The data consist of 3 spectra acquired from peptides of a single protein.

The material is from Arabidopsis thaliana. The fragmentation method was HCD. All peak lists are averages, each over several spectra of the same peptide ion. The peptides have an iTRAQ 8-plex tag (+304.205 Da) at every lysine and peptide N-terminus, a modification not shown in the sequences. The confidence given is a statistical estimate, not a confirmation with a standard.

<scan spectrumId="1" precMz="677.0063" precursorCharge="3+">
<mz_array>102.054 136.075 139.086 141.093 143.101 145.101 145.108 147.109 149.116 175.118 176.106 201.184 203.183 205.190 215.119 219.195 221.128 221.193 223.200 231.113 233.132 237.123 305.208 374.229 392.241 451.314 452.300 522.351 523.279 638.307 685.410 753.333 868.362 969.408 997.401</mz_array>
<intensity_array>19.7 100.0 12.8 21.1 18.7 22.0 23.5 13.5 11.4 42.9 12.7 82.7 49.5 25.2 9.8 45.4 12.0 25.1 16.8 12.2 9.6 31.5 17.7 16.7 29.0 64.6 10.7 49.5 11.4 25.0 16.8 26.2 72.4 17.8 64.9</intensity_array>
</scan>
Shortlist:
* SMDDDEVFTYAK (almost certain)
Ions assigned:
mz,ion
451.314,y1
522.351,y2
685.410,y3
392.241,b1
523.279,b2
638.307,b3
753.333,b4
868.362,b5
997.401,b6
969.408,a6
102.054,E immonium
136.075,Y immonium
305.208,intact tag

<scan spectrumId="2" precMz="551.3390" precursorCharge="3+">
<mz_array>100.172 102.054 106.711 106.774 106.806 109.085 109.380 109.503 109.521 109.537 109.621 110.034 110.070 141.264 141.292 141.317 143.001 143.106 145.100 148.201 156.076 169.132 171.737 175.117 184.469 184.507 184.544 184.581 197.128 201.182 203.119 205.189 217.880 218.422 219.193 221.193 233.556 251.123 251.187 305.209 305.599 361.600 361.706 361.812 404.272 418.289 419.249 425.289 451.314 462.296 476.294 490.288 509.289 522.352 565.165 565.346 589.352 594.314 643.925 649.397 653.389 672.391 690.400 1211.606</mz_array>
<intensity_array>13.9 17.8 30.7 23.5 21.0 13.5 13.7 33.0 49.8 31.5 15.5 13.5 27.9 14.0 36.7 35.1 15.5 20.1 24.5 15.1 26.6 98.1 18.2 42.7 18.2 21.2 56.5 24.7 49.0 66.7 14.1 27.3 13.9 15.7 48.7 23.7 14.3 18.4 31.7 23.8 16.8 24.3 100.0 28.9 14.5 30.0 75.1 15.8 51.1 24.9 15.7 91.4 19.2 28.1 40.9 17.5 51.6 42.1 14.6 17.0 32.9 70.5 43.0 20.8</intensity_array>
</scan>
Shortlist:
* NAVTIPVMAK (almost certain)
Ions assigned:
mz,ion
451.314,y1
522.352,y2
653.389,y3
419.249,b1
490.288,b2
589.352,b3
690.400,b4
672.391,b4-H2O
462.296,a2
305.209,intact tag

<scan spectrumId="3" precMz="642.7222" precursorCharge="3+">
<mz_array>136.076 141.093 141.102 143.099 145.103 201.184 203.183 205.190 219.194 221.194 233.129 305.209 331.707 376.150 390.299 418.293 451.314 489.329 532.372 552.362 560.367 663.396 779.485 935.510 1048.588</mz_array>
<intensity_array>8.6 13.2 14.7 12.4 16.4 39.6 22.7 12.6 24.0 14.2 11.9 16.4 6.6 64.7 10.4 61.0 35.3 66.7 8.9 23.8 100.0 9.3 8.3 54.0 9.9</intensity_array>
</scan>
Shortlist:
* IAAPYDLVVQTK (almost certain)
Ions assigned:
mz,ion
451.314,y1
552.362,y2
779.485,y4
418.293,b1
489.329,b2
560.367,b3
935.510,b6
1048.588,b7
663.396,y3-NH3
331.707,y3-H2O^2
390.299,a1
532.372,a3
376.150,internal PYD
136.076,Y immonium
305.209,intact tag

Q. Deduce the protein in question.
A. Pyridoxal 5'-phosphate synthase subunit PDX1.1 (PDX11, O80448).

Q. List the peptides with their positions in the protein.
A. NAVTIPVMAK (89-98), SMDDDEVFTYAK (193-204), IAAPYDLVVQTK (206-217).

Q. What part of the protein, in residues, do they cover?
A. The covered part amounts to 34 of 309 residues (11%).